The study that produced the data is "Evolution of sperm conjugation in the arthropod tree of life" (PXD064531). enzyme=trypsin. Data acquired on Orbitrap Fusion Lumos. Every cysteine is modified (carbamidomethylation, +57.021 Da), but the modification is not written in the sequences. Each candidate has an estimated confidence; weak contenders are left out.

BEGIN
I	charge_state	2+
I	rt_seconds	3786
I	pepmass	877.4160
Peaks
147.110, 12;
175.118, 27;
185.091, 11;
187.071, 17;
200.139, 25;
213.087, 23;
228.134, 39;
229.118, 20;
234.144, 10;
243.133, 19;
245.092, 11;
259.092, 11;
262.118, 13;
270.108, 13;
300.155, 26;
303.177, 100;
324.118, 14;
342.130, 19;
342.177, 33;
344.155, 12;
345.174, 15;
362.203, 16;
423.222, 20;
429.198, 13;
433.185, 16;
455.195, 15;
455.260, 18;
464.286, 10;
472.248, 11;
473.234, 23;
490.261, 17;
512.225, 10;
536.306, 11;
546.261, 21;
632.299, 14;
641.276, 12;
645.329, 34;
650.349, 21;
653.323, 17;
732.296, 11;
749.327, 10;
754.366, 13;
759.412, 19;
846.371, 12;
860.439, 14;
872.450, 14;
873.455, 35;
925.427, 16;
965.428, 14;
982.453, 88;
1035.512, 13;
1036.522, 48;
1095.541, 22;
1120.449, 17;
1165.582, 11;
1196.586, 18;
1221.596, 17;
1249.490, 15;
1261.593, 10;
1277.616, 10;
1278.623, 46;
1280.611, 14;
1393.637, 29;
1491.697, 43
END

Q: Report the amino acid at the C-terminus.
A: Residue: lysine (K).

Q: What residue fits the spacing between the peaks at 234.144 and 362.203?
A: That is a gap of 128.059, so it matches glutamine (Q) (residue mass 128.059).

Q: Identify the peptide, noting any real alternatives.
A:
- DAIEETIGGNTYQQSK (confidence 99%)

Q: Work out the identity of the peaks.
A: 147.110 is y(1), 187.071 is b(2), 228.134 is internal IGG, 234.144 is y(2), 300.155 is b(3), 342.177 is internal IGGN, 344.155 is internal QQS, 345.174 is y(3)-NH3, 362.203 is y(3), 429.198 is b(4), 472.248 is y(4)-H2O, 473.234 is y(4)-NH3, 490.261 is y(4), 641.276 is b(6)-H2O, 653.323 is y(5), 754.366 is y(6), 925.427 is y(8), 965.428 is y(9)-NH3, 982.453 is y(9), 1095.541 is y(10), 1196.586 is y(11)
Probable co-eluting peptide: FNPDGGQYNIVQDQR (2+), giving 175.118 is y(1), 262.118 is b(2), 303.177 is y(2), 546.261 is y(4), 645.329 is y(5), 872.450 is y(7), 1035.512 is y(8), 1277.616 is y(11)